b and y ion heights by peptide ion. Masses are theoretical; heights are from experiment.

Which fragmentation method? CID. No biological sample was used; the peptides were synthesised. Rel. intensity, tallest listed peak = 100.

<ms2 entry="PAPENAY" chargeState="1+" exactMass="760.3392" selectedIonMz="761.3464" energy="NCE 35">
<mass>367.161 395.193 509.235 580.273 593.257 664.294</mass>
<RelativeIntensity>3 6 4 20 100 3</RelativeIntensity>
<annotation>"y3+" "b4+" "b5+" "b6+" "y5+" "y6+"</annotation>
</ms2>

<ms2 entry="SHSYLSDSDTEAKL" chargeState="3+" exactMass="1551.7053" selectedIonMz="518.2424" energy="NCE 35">
<mass>230.642 260.197 281.166 294.642 312.130 331.234 338.158 382.195 395.672 439.188 460.277 475.194 483.225 496.701 539.767 547.225 561.324 588.278 611.747 647.265 675.310 676.351 711.313 763.383 790.337 877.369 878.410 965.442 992.396 1293.523</mass>
<RelativeIntensity>2 9 17 2 1 28 10 7 27 27 37 17 12 74 4 26 51 8 25 26 10 28 100 10 12 5 7 1 7 7</RelativeIntensity>
<annotation>"y4++" "y2+" "y5++" "b5++" "b3+" "y3+" "b6++" "y7++" "b7++" "b8++" "y4+" "b4+" "y9++" "b9++" "y10++" "b10++" "y5+" "b5+" "b11++" "b12++" "b6+" "y6+" "b13++" "y7+" "b7+" "b8+" "y8+" "y9+" "b9+" "b12+"</annotation>
</ms2>

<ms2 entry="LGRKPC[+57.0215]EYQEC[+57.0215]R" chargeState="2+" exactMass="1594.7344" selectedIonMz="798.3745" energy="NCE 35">
<mass>327.214 335.150 421.221 455.309 464.192 552.362 566.782 571.224 592.251 631.303 635.271 711.319 712.392 713.322 741.832 755.314 841.435 884.357 1004.498 1044.387 1132.557 1141.440 1261.599 1269.535 1421.630</mass>
<RelativeIntensity>23 70 2 29 5 3 4 5 7 7 5 11 8 23 6 81 60 11 13 6 12 100 95 52 5</RelativeIntensity>
<annotation>"b3+" "y2+" "b7++" "b4+" "y3+" "b5+" "b9++" "y8++" "y4+" "b10++" "y9++" "b11++" "b6+" "y10++" "y11++" "y5+" "b7+" "y6+" "b8+" "y7+" "b9+" "y8+" "b10+" "y9+" "b11+"</annotation>
</ms2>

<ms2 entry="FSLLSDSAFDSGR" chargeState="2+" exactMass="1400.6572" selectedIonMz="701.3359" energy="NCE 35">
<mass>232.140 235.108 319.172 348.192 434.199 461.276 471.202 527.744 548.308 581.268 584.286 627.802 652.305 663.335 739.337 750.367 821.404 854.364 941.396 968.472 1054.480 1083.499 1167.564 1170.531 1227.553 1254.596</mass>
<RelativeIntensity>1 1 8 11 13 11 1 4 5 23 19 4 18 9 25 5 8 37 100 6 28 6 5 2 1 1</RelativeIntensity>
<annotation>"y2+" "b2+" "y3+" "b3+" "y4+" "b4+" "y9++" "y10++" "b5+" "y5+" "y11++" "y12++" "y6+" "b6+" "y7+" "b7+" "b8+" "y8+" "y9+" "b9+" "y10+" "b10+" "y11+" "b11+" "b12+" "y12+"</annotation>
</ms2>

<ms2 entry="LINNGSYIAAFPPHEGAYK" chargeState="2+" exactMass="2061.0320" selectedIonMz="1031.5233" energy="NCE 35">
<mass>438.235 567.277 704.336 762.378 801.389 812.910 841.420 875.462 876.939 898.442 918.439 946.499 974.981 1017.536 1045.510 1116.547 1164.605 1187.584 1300.668 1463.732 1495.769 1550.764 1607.785 1624.812 1752.870</mass>
<RelativeIntensity>2 2 7 2 5 1 2 1 2 100 10 3 2 7 19 16 14 26 9 5 1 2 2 2 1</RelativeIntensity>
<annotation>"y4+" "y5+" "y6+" "b7+" "y7+" "b15++" "b16++" "b8+" "b17++" "y8+" "y17++" "b9+" "y18++" "b10+" "y9+" "y10+" "b11+" "y11+" "y12+" "y13+" "b14+" "y14+" "y15+" "b15+" "b17+"</annotation>
</ms2>

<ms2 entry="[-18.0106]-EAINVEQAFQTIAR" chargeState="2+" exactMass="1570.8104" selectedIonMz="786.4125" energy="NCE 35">
<mass>246.156 296.160 359.240 410.203 460.288 467.759 509.272 532.280 581.814 588.346 638.314 695.378 730.896 735.415 766.373 806.452 837.410 934.510 984.479 1063.553 1112.537 1162.621 1213.585 1326.669 1397.706</mass>
<RelativeIntensity>17 3 14 15 56 1 100 3 2 52 47 18 8 61 10 44 88 49 47 96 8 8 17 8 16</RelativeIntensity>
<annotation>"y2+" "b3+" "y3+" "b4+" "y4+" "y8++" "b5+" "y9++" "y10++" "y5+" "b6+" "y12++" "y13++" "y6+" "b7+" "y7+" "b8+" "y8+" "b9+" "y9+" "b10+" "y10+" "b11+" "b12+" "b13+"</annotation>
</ms2>

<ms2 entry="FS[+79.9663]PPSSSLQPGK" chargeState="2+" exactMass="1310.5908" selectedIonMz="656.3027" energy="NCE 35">
<mass>204.134 301.187 315.074 358.701 412.127 429.246 450.743 499.269 509.180 542.330 582.768 596.212 629.362 716.394 803.426 883.360 900.479 997.531 1011.418 1164.530 1165.493</mass>
<RelativeIntensity>1 46 9 1 5 6 1 100 1 5 2 2 8 2 2 2 14 17 17 1 2</RelativeIntensity>
<annotation>"y2+" "y3+" "b2+" "y7++" "b3+" "y4+" "y9++" "y10++" "b4+" "y5+" "y11++" "b5+" "y6+" "y7+" "y8+" "b8+" "y9+" "y10+" "b9+" "y11+" "b11+"</annotation>
</ms2>

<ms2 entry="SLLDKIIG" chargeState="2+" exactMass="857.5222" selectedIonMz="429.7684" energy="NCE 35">
<mass>189.123 201.123 314.207 329.710 335.710 386.252 392.252 545.329 557.329 658.413 670.413 783.497</mass>
<RelativeIntensity>10 39 10 5 2 1 60 21 3 100 37 7</RelativeIntensity>
<annotation>"y2+" "b2+" "b3+" "y6++" "b6++" "y7++" "b7++" "y5+" "b5+" "y6+" "b6+" "b7+"</annotation>
</ms2>

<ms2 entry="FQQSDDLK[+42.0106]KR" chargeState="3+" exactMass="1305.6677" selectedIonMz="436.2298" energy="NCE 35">
<mass>175.119 276.134 293.705 303.214 351.219 404.193 408.732 452.248 473.319 516.278 580.307 586.404 606.252 721.279</mass>
<RelativeIntensity>1 24 13 1 15 3 1 20 2 100 8 2 2 2</RelativeIntensity>
<annotation>"y1+" "b2+" "y4++" "y2+" "y5++" "b3+" "y6++" "y7++" "y3+" "y8++" "y9++" "y4+" "b5+" "b6+"</annotation>
</ms2>

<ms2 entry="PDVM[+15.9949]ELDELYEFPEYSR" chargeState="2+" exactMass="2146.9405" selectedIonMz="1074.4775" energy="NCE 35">
<mass>425.214 459.191 554.257 588.233 651.310 666.809 701.317 780.864 798.378 816.344 918.903 927.421 945.387 968.438 1025.951 1058.471 1090.484 1203.568 1221.534 1332.611 1350.577 1447.638 1497.645 1560.722 1689.764 1723.741 1836.800 1886.804 1973.836</mass>
<RelativeIntensity>10 6 4 7 100 1 12 3 84 23 1 50 11 2 1 19 60 30 17 31 30 29 33 10 7 2 3 3 1</RelativeIntensity>
<annotation>"y3+" "b4+" "y4+" "b5+" "y5+" "y10++" "b6+" "y12++" "y6+" "b7+" "y14++" "y7+" "b8+" "y15++" "y16++" "b9+" "y8+" "y9+" "b10+" "y10+" "b11+" "y11+" "b12+" "y12+" "y13+" "b14+" "y14+" "b15+" "b16+"</annotation>
</ms2>

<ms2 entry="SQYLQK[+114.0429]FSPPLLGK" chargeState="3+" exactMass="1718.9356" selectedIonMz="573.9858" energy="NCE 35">
<mass>204.134 216.098 312.708 317.218 356.224 379.161 430.302 431.725 492.245 505.259 527.355 548.775 550.827 597.301 614.856 620.304 624.408 671.398 702.370 711.440 752.930 758.912 787.422 858.508 862.442 1009.510 1096.542</mass>
<RelativeIntensity>5 18 11 3 6 13 4 8 22 15 9 27 26 2 12 20 75 11 2 49 100 5 1 15 5 3 3</RelativeIntensity>
<annotation>"y2+" "b2+" "y6++" "y3+" "y7++" "b3+" "y4+" "b6++" "b4+" "b7++" "y5+" "b8++" "y9++" "b9++" "y10++" "b5+" "y6+" "y11++" "b11++" "y7+" "y12++" "b12++" "b13++" "y8+" "b6+" "b7+" "b8+"</annotation>
</ms2>

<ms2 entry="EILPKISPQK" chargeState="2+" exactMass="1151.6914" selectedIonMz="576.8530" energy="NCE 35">
<mass>243.134 350.721 356.218 372.224 399.248 455.790 459.256 512.332 694.450 700.435 781.482 797.488 910.572 1006.593</mass>
<RelativeIntensity>22 2 5 12 37 46 12 17 5 2 5 100 15 10</RelativeIntensity>
<annotation>"b2+" "y6++" "b3+" "y3+" "y7++" "y8++" "y4+" "y9++" "b6+" "y6+" "b7+" "y7+" "y8+" "b9+"</annotation>
</ms2>